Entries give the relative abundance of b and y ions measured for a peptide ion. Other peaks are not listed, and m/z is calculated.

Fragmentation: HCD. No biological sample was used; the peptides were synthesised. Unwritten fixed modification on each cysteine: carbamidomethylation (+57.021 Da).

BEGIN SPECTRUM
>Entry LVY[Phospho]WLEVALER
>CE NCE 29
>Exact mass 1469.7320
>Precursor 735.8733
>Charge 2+
175.119:14 y_1
213.160:30 b_2
417.246:5 y_3
456.189:49 b_3
488.283:31 y_4
587.351:24 y_5
642.269:15 b_4
716.394:47 y_6
755.353:6 b_5
829.478:42 y_7
983.464:6 b_7
1015.557:41 y_8
1258.587:100 y_9
END SPECTRUM

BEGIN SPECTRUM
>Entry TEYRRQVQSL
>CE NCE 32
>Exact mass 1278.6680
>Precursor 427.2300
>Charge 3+
132.102:55 y_1
219.134:34 y_2
231.098:24 b_2
353.685:17 b_5++
417.714:36 b_6++
467.249:56 b_7++
525.296:26 y_8++
531.278:100 b_8++
574.794:34 b_9++
589.817:14 y_9++
706.363:3 b_5
933.490:2 b_7
END SPECTRUM

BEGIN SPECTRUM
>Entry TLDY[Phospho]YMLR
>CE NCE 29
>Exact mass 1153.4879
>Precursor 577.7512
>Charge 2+
175.119:8 y_1
215.139:12 b_2
288.203:5 y_2
330.166:3 b_3
419.243:5 y_3
470.685:2 y_6++
527.227:11 y_7++
573.196:2 b_4
582.307:9 y_4
825.336:15 y_5
940.363:100 y_6
1053.448:6 y_7
END SPECTRUM

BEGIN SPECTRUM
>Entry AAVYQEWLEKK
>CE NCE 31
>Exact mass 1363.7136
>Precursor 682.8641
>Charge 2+
143.081:35 b_2
147.113:15 y_1
242.150:60 b_3
275.208:35 y_2
404.250:21 y_3
405.213:7 b_4
480.761:6 y_7++
517.334:23 y_4
533.272:4 b_5
562.293:61 y_8++
611.827:49 y_9++
647.346:17 y_10++
662.314:6 b_6
703.414:35 y_5
832.456:55 y_6
960.515:57 y_7
1090.520:1 b_9
1123.578:100 y_8
1222.647:21 y_9
END SPECTRUM

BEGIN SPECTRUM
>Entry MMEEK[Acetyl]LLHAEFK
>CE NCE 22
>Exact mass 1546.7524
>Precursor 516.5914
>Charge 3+
147.113:1 y_1
263.088:14 b_2
294.181:7 y_2
392.131:2 b_3
423.224:1 y_3
429.248:1 y_7++
494.261:2 y_4
514.300:6 y_8++
578.822:12 y_9++
627.797:4 b_10++
631.320:3 y_5
643.343:100 y_10++
708.863:80 y_11++
744.404:2 y_6
857.488:1 y_7
END SPECTRUM

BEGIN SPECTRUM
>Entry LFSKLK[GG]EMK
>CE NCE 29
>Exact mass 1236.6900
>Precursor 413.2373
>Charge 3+
147.113:36 y_1
261.160:10 b_2
278.153:38 y_2
407.196:13 y_3
445.760:34 y_6++
476.287:9 b_4
489.276:100 y_7++
546.299:2 b_8++
562.810:81 y_8++
649.334:36 y_4
762.418:70 y_5
890.513:17 y_6
977.545:12 y_7
END SPECTRUM

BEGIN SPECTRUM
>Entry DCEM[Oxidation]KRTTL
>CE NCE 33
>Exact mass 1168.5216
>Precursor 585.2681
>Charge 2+
132.102:7 y_1
276.065:34 b_2
383.218:7 y_6++
405.107:15 b_3
447.739:11 y_7++
469.197:12 b_7++
490.298:23 y_4
519.721:26 b_8++
527.755:100 y_8++
618.393:21 y_5
765.429:16 y_6
894.471:24 y_7
END SPECTRUM

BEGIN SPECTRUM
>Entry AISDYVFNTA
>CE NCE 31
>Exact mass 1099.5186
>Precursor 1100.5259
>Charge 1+
185.128:47 b_2
191.103:10 y_2
305.146:12 y_3
387.187:86 b_4
452.214:16 y_4
550.251:100 b_5
649.319:50 b_6
796.388:13 b_7
END SPECTRUM